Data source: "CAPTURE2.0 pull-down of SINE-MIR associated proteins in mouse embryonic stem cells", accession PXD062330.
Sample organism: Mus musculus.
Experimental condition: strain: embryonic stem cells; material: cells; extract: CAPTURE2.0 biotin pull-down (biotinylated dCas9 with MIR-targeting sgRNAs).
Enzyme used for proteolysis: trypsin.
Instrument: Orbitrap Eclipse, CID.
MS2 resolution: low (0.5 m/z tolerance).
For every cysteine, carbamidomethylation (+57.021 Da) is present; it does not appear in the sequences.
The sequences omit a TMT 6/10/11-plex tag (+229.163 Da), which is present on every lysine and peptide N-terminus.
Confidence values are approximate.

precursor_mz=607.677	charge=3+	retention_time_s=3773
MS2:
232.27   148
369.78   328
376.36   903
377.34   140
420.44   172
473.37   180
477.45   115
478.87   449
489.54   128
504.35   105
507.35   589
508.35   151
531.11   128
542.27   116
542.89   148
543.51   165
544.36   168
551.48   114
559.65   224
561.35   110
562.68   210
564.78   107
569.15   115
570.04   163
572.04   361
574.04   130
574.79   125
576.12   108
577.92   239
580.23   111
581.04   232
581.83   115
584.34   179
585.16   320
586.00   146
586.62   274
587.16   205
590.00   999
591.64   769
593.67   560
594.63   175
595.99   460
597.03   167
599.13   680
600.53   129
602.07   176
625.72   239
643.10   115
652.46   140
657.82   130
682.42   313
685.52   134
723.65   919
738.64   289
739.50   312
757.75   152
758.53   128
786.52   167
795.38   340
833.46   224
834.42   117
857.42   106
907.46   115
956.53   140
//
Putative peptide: DQLVTAVETQMK
Probability: 0.99
Competing matches: none
PTMs: only the fixed ones | Formula: C73[13C]8H139N17[15N]2O25S | Monoisotopic mass: 1820.0119 Da | Backbone bonds with an ion: 8 of 11 | Source protein: Kinesin-like protein KIF20B (Kif20b, Q80WE4) | Organism: Mus musculus | Order taken from the database: D1-Q2, L3-V4, A6-V7
Fragment matches:
mz,ion
376.36,y1 +K
507.35,y2 +M
569.15,y8 2+
473.37,b2 +DQ
685.52,b4 +LV
786.52,b5 +T
956.53,b7 +AV
478.87,b7 2+
543.51,b8 2+ +E
593.67,b9 2+ +T
723.65,b11 2+ +QM
585.16,b9-H2O 2+
602.07,prec-H2O 3+
377.34,y1 M+1
508.35,y2 M+1